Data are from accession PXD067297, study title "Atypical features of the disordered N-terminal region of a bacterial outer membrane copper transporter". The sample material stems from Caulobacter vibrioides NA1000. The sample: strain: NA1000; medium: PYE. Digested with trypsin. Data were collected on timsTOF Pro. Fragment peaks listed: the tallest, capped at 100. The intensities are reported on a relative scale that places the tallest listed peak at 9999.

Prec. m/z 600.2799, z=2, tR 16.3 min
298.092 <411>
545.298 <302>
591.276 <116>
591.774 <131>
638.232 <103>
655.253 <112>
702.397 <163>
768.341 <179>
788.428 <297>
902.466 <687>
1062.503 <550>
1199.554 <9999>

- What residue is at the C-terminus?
  Arginine (R).

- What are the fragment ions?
  545.298 y5, 788.428 y8, 902.466 y9, 1062.503 y10, 298.092 b2, 655.253 b6, 768.341 b7, 638.232 b6-NH3, 591.276 precursor-H2O++, 591.774 precursor-NH3++, 1199.554 precursor

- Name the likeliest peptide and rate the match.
  HC(cam)NSGVLAADR [99%]